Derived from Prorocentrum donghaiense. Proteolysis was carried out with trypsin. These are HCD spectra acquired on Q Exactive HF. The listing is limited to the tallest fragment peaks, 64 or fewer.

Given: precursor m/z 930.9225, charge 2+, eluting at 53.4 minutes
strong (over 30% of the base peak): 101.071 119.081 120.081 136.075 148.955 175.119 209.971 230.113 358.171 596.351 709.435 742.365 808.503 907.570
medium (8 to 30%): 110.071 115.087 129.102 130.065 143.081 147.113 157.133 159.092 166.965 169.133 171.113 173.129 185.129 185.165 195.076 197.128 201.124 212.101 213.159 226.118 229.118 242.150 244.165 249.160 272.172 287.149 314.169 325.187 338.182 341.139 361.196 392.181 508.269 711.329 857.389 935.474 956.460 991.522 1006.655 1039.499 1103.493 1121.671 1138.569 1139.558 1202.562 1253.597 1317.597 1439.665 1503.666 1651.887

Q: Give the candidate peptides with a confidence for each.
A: TQQWDVM(ox)VDSFFWR 0.99

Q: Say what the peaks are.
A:
101.071	Imm-Q
120.081	Imm-F
159.092	Imm-W
175.119	y(1)
212.101	b(2)-H2O
230.113	b(2)
358.171	b(3)
361.196	y(2)
508.269	y(3)
742.365	y(5)
857.389	y(6)
956.460	y(7)
1039.499	y(8)-CH4SO
1103.493	y(8)
1138.569	y(9)-CH4SO
1202.562	y(9)
1253.597	y(10)-CH4SO
1317.597	y(10)
1439.665	y(11)-CH4SO
1503.666	y(11)

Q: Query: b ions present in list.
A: b2 and b3.

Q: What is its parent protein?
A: 40S ribosomal protein SA (PCOR1329_LOCUS17109, A0ABN9R2S4, Prorocentrum cordatum), residues 685 to 698 (shared; other genes: 3).

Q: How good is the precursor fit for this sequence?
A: The calculated m/z comes out at 930.9223, for an error of +0.2 ppm.

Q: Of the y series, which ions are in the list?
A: y1, y2, y3, y5, y6, y7, y8, y9, y10 and y11.